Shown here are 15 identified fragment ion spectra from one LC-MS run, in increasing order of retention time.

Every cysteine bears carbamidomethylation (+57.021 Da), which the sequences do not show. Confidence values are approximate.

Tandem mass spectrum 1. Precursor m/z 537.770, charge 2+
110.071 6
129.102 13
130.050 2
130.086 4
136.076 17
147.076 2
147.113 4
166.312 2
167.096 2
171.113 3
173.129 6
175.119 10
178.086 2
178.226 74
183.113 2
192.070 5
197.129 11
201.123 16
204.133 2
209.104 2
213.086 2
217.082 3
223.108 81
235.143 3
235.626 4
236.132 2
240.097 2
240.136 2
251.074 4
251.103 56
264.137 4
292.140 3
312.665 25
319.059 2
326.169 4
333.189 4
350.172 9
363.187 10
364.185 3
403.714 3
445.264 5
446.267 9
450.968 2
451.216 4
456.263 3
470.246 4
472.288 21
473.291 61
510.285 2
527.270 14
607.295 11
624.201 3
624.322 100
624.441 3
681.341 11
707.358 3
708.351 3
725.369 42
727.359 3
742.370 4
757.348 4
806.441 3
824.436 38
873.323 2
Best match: SYVTPGHASR
Conf.: 99%
Peaks accounted for: imm(H) (110.071); imm(Y) (136.076); int VT-CO (173.129); y1 (175.119); int VT-H2O (183.113); int VT (201.123); int HA (209.104); a2 (223.108); b2 (251.103); y5^2 (264.137); int PGH (292.140); y6^2 (312.665); y3 (333.189); b3 (350.172); y7^2 (363.187); int YVT (364.185); y8-H2O^2 (403.714); b4 (451.216); y4 (470.246); y5 (527.270); y6-NH3 (607.295); y6 (624.322); y7-H2O (707.358); y7-NH3 (708.351); y7 (725.369); y8 (824.436)

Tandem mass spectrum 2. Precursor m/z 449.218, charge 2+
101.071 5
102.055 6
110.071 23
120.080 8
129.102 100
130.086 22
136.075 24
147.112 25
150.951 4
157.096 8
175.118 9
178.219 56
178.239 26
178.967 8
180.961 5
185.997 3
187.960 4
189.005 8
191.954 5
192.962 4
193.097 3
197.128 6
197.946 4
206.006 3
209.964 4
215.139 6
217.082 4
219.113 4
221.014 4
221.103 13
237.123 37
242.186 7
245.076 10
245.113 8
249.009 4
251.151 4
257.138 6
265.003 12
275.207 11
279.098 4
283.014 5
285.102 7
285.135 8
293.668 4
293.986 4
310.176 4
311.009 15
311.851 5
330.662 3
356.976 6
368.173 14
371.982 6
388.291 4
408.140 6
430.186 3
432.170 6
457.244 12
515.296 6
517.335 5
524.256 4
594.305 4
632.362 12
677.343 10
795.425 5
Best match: GVM(ox)HFYK
Conf.: 99%
Peaks accounted for: imm(H) (110.071); imm(F) (120.080); a2 (129.102); y1-NH3 (130.086); imm(Y) (136.075); y1 (147.112); b2 (157.096); b4^2 (221.103); y2 (310.176); int M(ox)HF (432.170); y3 (457.244); y4 (594.305); y5-CH4SO (677.343)

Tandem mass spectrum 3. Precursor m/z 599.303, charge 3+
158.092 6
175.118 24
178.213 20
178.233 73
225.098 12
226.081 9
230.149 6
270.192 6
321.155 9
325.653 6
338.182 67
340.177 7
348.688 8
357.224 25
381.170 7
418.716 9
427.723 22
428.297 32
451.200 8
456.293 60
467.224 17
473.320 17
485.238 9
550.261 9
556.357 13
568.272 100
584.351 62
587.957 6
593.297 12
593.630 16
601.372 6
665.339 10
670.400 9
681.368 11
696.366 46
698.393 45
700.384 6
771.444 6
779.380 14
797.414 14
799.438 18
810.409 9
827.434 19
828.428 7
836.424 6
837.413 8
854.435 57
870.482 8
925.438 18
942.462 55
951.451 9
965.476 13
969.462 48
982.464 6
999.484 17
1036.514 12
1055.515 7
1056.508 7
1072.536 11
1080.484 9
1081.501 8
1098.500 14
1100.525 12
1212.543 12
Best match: RISVQNEDGTKTEYR
Conf.: 99%
Peaks accounted for: y1-NH3 (158.092); y1 (175.118); int TK (230.149); b2 (270.192); y2-NH3 (321.155); y2 (338.182); y5-NH3^2 (340.177); y5^2 (348.688); b3 (357.224); y7-H2O^2 (418.716); y7^2 (427.723); a4 (428.297); b4 (456.293); y3 (467.224); y8^2 (485.238); y4-H2O (550.261); a5 (556.357); y4 (568.272); b5 (584.351); precursor-H2O^3 (593.297); precursor-NH3^3 (593.630); b12^2 (665.339); a6 (670.400); b6-NH3 (681.368); y5 (696.366); b6 (698.393); y6 (797.414); a7 (799.438); b7-NH3 (810.409); b7 (827.434); y7-H2O (836.424); y7-NH3 (837.413); y7 (854.435); b8-NH3 (925.438); b8 (942.462); y8-H2O (951.451); y8 (969.462); b9-NH3 (982.464); b9 (999.484); a10 (1072.536); y9 (1098.500); b10 (1100.525); y10 (1212.543)

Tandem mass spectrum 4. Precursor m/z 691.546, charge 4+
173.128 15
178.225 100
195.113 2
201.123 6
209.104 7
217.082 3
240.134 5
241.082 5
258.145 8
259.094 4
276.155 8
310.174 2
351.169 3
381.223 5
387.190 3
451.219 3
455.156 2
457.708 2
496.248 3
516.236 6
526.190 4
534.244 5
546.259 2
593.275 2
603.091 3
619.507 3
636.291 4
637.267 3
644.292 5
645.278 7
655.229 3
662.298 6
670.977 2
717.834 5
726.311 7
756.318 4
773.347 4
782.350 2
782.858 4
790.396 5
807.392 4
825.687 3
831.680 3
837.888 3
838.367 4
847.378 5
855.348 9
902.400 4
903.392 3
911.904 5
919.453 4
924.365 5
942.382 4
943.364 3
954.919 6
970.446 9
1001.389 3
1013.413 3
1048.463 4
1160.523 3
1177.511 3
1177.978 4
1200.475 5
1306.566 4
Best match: SLAHSDDESEEEKEEEEKQEEEK
Conf.: 99%
Peaks accounted for: a2 (173.128); b2 (201.123); int AH (209.104); int ES (217.082); int EE-H2O (241.082); y2-H2O (258.145); int EE (259.094); y2 (276.155); y3-H2O (387.190); y7-H2O^2 (451.219); b5 (496.248); y4-H2O (516.236); y4 (534.244); b6-H2O (593.275); y5-H2O (644.292); y5-NH3 (645.278); y5 (662.298); y11^2 (717.834); b7 (726.311); y12-H2O^2 (773.347); y12^2 (782.350); y12^2 iso1 (782.858); y6 (790.396); y13-NH3^2 (838.367); b8 (855.348); y7-NH3 (902.400); y7 (919.453); b9-H2O (924.365); b9 (942.382); y15^2 (954.919); y8 (1048.463); y9 (1177.511); y19^2 (1177.978); b11 (1200.475); y10 (1306.566)

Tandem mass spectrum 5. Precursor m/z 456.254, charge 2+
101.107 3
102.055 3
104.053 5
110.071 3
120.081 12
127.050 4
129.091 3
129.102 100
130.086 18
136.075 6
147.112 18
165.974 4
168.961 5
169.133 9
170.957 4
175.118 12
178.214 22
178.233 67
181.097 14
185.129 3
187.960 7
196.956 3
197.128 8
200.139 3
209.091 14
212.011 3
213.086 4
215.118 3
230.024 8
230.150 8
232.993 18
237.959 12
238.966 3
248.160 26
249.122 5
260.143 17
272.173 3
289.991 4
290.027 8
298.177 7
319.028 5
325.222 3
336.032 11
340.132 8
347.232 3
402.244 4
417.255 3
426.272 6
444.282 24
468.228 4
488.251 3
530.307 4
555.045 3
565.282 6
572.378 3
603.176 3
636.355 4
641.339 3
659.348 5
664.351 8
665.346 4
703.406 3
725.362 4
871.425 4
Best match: (pyro)-QPMKPVTK
Conf.: 99%
Peaks accounted for: imm(K) (101.107); imm(M) (104.053); y1-H2O (129.102); y1-NH3 (130.086); y1 (147.112); a2 (181.097); b2 (209.091); y2-H2O (230.150); y2 (248.160); int PVT (298.177); int KPV (325.222); b3 (340.132); y3 (347.232); y4-H2O (426.272); y4 (444.282); b4 (468.228); b5 (565.282); y5 (572.378); a6 (636.355); b6 (664.351); y6 (703.406)

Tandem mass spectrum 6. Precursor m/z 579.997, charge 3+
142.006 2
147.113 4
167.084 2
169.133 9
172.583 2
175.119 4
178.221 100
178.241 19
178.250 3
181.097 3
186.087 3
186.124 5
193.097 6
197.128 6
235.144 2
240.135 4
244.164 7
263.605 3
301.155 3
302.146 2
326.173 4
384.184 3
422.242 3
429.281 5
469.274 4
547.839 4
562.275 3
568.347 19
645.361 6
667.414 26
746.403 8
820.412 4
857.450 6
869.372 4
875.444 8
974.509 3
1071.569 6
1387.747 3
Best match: KPAATVVPVETTDGKPK
Conf.: 99%
Peaks accounted for: y1 (147.113); b5^2 (235.144); int PAA (240.135); y2 (244.164); int PVE (326.173); y4 (429.281); b5 (469.274); b6 (568.347); y6 (645.361); b7 (667.414); y7 (746.403); y8-H2O (857.450); y8 (875.444); y9 (974.509); y10 (1071.569)

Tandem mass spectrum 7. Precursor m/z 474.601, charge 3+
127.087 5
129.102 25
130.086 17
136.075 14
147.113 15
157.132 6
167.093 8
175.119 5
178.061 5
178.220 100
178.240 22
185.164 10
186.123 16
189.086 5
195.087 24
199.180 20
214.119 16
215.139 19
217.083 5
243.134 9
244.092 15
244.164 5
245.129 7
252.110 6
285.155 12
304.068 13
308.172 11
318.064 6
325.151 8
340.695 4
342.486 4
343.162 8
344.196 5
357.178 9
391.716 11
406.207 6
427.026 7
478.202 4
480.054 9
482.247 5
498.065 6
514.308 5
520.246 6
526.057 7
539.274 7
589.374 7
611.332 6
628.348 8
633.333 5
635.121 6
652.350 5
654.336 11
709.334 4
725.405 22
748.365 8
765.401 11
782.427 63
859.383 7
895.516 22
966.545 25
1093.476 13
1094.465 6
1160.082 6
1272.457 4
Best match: IENVAIGPNNRPK
Conf.: 99%
Peaks accounted for: y1-H2O (129.102); y1-NH3 (130.086); y1 (147.113); a2 (215.139); b2 (243.134); y2 (244.164); int NVA (285.155); int ENV-H2O (325.151); int ENV (343.162); b3 (357.178); y7^2 (391.716); int PNNR (482.247); y4 (514.308); y5-NH3 (611.332); y5 (628.348); y6 (725.405); y7-NH3 (765.401); y7 (782.427); y8 (895.516); y9 (966.545)

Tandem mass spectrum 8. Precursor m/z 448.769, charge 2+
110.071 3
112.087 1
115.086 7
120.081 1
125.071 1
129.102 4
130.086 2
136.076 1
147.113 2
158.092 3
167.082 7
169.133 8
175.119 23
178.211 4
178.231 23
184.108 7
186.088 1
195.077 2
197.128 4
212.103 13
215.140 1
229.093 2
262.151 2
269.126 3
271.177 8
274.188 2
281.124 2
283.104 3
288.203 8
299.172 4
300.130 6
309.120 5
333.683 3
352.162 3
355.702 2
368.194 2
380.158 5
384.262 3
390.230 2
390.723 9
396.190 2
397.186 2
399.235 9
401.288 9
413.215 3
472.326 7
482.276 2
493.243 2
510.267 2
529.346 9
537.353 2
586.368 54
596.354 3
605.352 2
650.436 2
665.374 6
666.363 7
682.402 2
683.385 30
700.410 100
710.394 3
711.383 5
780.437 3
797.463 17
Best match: VPNGGALIR
Conf.: 99%
Peaks accounted for: imm(R-NH3) (112.087); y1-NH3 (158.092); a2 (169.133); y1 (175.119); int PN-CO (184.108); int GGA (186.088); b2 (197.128); int PN (212.103); int NGG (229.093); int PNG (269.126); y2-NH3 (271.177); y2 (288.203); int GGAL (299.172); int NGGA (300.130); b4 (368.194); y3-NH3 (384.262); y8-NH3^2 (390.723); int PNGGA (397.186); y8^2 (399.235); y3 (401.288); y4 (472.326); int PNGGAL (510.267); y5 (529.346); y6 (586.368); y7-NH3 (683.385); y7 (700.410); y8-NH3 (780.437); y8 (797.463)

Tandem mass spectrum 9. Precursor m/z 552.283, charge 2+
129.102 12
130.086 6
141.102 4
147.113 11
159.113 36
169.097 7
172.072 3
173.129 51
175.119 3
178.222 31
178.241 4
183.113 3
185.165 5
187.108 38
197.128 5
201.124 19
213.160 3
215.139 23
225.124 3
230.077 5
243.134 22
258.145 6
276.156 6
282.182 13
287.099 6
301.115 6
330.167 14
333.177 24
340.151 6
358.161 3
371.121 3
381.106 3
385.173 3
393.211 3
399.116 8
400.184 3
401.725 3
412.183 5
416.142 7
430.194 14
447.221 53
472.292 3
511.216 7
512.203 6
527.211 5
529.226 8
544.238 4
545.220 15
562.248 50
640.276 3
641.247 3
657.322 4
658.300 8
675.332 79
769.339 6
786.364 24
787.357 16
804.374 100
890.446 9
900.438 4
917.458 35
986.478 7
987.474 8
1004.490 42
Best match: VSIEIDNGEK
Conf.: 99%
Peaks accounted for: y1-H2O (129.102); y1-NH3 (130.086); y1 (147.113); a2 (159.113); b2-H2O (169.097); int NG (172.072); int SI-CO (173.129); int SI-H2O (183.113); b2 (187.108); int SI (201.124); int IE-CO (215.139); int IE-H2O (225.124); int DN (230.077); int IE (243.134); y2-H2O (258.145); y2 (276.156); b3-H2O (282.182); int DNG (287.099); int NGE (301.115); int SIE (330.167); y3 (333.177); int EID-H2O (340.151); int EID (358.161); int IDNG (400.184); int DNGE (416.142); y4-NH3 (430.194); y4 (447.221); y5-H2O (544.238); y5-NH3 (545.220); y5 (562.248); y6-H2O (657.322); y6-NH3 (658.300); y6 (675.332); y7-H2O (786.364); y7 (804.374); y8-NH3 (900.438); y8 (917.458); y9-H2O (986.478); y9-H2O iso1 (987.474); y9 (1004.490)

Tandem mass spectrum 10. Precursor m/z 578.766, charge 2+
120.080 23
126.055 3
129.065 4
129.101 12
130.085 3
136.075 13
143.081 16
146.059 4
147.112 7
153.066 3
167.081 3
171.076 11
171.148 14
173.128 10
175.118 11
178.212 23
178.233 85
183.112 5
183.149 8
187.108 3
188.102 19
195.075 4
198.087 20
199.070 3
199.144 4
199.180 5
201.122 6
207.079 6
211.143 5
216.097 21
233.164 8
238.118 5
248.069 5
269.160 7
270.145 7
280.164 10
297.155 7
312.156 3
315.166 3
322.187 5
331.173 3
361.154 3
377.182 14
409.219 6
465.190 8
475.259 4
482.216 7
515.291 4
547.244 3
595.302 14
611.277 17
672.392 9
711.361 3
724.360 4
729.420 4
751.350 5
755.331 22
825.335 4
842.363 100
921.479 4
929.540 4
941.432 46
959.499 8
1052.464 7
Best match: NTVSCLCFR
Conf.: 99%
Peaks accounted for: imm(F) (120.080); int TV-CO (173.128); y1 (175.118); int TV-H2O (183.112); int VS (187.108); a2 (188.102); b2-H2O (198.087); b2-NH3 (199.070); int TV (201.122); b2 (216.097); int SC (248.069); b3-H2O (297.155); b3 (315.166); y2 (322.187); int SCL (361.154); y3-NH3 (465.190); y3 (482.216); y4 (595.302); y5 (755.331); y6-NH3 (825.335); y6 (842.363); y7 (941.432)

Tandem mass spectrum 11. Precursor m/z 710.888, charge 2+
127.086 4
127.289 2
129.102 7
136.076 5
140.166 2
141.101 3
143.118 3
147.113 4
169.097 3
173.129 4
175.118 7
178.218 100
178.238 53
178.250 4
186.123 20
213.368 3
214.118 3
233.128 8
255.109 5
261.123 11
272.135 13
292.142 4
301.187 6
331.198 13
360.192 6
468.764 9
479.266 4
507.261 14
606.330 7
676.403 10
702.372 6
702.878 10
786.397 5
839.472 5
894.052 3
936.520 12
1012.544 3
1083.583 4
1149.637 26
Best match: RDPAAQFIIAYR
Conf.: 90%
Peaks accounted for: imm(Y) (136.076); y1 (175.118); b2-NH3 (255.109); b2 (272.135); precursor-NH3^2 (702.372); precursor-NH3^2 iso1 (702.878); b7 (786.397); b9 (1012.544); b10 (1083.583); y10 (1149.637)

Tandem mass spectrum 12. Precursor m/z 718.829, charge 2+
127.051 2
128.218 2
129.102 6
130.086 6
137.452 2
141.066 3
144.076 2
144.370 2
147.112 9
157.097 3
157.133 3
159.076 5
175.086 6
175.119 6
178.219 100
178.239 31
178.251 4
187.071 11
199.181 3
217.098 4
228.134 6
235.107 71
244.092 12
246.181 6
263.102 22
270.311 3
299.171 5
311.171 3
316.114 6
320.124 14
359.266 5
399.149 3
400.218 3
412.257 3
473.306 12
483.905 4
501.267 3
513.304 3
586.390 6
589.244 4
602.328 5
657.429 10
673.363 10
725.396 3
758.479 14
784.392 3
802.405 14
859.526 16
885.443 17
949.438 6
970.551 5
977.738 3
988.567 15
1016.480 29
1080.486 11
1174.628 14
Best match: GDAIMM(ox)EAENLAR
Conf.: 90%
Peaks accounted for: y1 (175.119); b3 (244.092); y5 (602.328); y6 (673.363); y7-H2O (784.392); y7 (802.405); y8-CH4SO (885.443); y8 (949.438); y9-CH4SO (1016.480); y9 (1080.486)
Apparently also in the isolation window: DFGEETTALNIVK, charge 2, m/z 718.87; its peaks: y1 (147.112); y2 (246.181); b2 (263.102); b3 (320.124); y3 (359.266); y4 (473.306); y5 (586.390); y6 (657.429); y7 (758.479); y8 (859.526); y9 (988.567); y11 (1174.628)

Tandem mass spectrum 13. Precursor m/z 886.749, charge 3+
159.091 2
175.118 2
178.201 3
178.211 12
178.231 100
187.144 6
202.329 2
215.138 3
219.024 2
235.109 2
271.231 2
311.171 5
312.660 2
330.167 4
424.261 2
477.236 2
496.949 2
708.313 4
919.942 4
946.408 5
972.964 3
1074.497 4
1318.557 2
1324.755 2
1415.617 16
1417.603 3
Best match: TLDFVEDPVNIPEDKPENDCGVR
Conf.: 90%
Peaks accounted for: y1 (175.118); a2 (187.144); b2 (215.138); int PVN (311.171); b3 (330.167); b4 (477.236); y12^2 (708.313); y16^2 (919.942); y8 (946.408); y9 (1074.497); y11 (1318.557); y12 (1415.617)

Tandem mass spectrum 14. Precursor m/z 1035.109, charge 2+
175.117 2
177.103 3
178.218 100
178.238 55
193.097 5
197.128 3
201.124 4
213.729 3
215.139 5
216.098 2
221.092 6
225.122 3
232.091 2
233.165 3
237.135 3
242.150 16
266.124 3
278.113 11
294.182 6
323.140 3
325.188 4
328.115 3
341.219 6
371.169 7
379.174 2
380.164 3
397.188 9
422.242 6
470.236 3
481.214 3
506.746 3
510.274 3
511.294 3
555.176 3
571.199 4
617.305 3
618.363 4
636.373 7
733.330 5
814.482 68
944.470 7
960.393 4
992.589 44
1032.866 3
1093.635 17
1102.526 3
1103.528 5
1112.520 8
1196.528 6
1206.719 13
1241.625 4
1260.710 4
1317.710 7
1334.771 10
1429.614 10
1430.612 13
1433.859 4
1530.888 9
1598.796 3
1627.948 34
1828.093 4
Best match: IQVTPPVQLTPPVQVTPVR
Conf.: 99%
Peaks accounted for: y1 (175.117); int PV (197.128); int VT (201.124); int LT (215.139); b2-NH3 (225.122); b2 (242.150); int PPV (294.182); int PVQ (325.188); b3 (341.219); int PPVQ (422.242); b6-H2O (618.363); b6 (636.373); y15^2 (814.482); y9 (992.589); y10 (1093.635); y11 (1206.719); y12 (1334.771); y13 (1433.859); y14 (1530.888); y15 (1627.948); y17 (1828.093)

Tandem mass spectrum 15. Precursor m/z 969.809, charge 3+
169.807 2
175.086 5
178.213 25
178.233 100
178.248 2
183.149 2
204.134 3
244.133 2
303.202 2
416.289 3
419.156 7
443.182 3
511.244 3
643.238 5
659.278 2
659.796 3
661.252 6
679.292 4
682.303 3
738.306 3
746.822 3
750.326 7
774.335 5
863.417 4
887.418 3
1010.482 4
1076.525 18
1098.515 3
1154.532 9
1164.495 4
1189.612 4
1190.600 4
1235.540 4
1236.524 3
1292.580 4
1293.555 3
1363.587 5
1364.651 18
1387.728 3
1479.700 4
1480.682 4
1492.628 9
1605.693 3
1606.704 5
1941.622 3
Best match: YDLASFHSQDAGAELIIPSEESMIVGK
Conf.: 90%
Peaks accounted for: y2 (204.134); y3 (303.202); y4 (416.289); int PSEESM (661.252); b13^2 (682.303); b14-NH3^2 (738.306); b14^2 (746.822); y10 (1076.525); b10 (1164.495); y11 (1189.612); b11 (1235.540); b12 (1292.580); b13 (1363.587); b14 (1492.628); b15 (1605.693); b15 iso1 (1606.704)

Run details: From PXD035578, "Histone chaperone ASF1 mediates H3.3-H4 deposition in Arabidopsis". The sample was obtained from Arabidopsis thaliana. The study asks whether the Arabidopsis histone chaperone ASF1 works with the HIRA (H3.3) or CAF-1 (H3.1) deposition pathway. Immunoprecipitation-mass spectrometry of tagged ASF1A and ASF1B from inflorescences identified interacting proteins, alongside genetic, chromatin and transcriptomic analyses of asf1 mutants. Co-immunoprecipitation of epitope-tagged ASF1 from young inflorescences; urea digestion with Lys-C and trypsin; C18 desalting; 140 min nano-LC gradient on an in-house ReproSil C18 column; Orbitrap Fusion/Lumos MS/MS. Experimental condition: strain: Col-0; method: IP-MS, 140 min gradient, Orbitrap. Proteins were cut into peptides with trypsin. The experiment used HCD for fragmentation.